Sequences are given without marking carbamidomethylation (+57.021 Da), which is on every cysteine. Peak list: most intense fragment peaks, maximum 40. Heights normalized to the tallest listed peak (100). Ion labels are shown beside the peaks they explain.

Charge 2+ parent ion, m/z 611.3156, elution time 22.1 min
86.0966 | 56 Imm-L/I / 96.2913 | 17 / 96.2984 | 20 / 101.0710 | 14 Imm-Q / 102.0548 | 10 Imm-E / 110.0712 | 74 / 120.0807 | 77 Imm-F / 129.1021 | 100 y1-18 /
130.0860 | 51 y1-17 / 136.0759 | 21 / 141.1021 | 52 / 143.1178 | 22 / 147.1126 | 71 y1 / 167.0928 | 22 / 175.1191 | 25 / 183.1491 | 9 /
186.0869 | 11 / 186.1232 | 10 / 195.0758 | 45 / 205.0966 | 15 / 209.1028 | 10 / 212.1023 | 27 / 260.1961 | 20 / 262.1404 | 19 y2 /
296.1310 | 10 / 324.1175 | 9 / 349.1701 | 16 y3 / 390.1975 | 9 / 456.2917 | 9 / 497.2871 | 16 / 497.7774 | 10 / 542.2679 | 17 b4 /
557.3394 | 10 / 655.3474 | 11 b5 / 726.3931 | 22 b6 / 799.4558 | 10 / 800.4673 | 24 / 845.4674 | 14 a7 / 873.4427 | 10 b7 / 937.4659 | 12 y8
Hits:
* RQQEIAFSDK | 99%
PTMs: none | Monoisotopic mass: 1220.6149 Da | Precursor mass error: +1.4 ppm | Matched intensity: 50% | Backbone bonds with an ion: 7 of 9 | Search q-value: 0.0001 | Species: Escherichia coli | Precursor neutral mass: 1220.617 Da

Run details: Taxon: Escherichia coli. Peptides were generated by digestion with trypsin. MS instrument: Q Exactive | fragmentation: HCD.